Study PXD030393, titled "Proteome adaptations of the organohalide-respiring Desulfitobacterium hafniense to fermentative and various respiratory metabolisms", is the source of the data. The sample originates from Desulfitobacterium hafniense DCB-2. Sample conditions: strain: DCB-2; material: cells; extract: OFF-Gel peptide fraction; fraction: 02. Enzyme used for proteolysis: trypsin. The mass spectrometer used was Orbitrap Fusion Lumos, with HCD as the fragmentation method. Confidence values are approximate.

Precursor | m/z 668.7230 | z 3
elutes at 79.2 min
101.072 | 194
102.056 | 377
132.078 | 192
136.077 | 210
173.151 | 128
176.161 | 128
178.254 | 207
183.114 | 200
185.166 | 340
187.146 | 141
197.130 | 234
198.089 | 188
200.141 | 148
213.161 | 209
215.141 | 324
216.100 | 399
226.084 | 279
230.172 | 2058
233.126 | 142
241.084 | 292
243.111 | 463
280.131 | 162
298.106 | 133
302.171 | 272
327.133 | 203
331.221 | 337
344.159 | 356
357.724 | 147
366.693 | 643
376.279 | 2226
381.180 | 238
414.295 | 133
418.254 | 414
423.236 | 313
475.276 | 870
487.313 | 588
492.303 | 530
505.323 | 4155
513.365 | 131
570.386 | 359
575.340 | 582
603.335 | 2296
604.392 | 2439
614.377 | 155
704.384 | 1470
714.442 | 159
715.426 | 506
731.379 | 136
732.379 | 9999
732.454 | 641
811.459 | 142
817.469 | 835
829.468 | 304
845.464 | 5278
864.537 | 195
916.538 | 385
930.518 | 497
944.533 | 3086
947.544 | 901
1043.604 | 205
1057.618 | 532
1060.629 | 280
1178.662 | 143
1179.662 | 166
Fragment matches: 732.38 (b5) | 845.46 (b6) | 505.32 (y2) | 944.53 (b7) | 604.39 (y3) | 603.34 (b4) | 376.28 (y1) | 230.17 (tag ion) | 704.38 (a5) | 947.54 (y6) | 475.28 (b3) | 817.47 (a6) | 732.45 (y4) | 487.31 (y2-H2O) | 575.34 (a4) | 1057.62 (b8) | 715.43 (y4-NH3) | 930.52 (y6-NH3) | 243.11 (internal NQ) | 418.25 (b2) | 216.10 (internal TN) | 916.54 (a7) | 102.06 (immonium E) | 344.16 (internal TNQ) | 185.17 (internal IV-CO) | 331.22 (b1) | 215.14 (internal IT) | 829.47 (y5-NH3) | 1060.63 (y7) | 197.13 (internal IT-H2O) | 213.16 (internal IV) | 1043.60 (y7-NH3) | 101.07 (immonium Q) | 198.09 (internal TN-H2O) | 714.44 (y4-H2O) | 357.72 (y4-H2O++) | 187.15 (internal IT-CO)
Suggested sequence: [+229.1629]-TSGQEIVITNQVEK[+229.1629]
Probability correct: 99%
Formula: C81[13C]8H152N20[15N]2O29; Theoretical neutral mass: 2003.1305 Da; Precursor mass error: +8.3 ppm; Intensity explained: 88%; Backbone bonds with an ion: 12 of 13; Observed mass: 2003.147 Da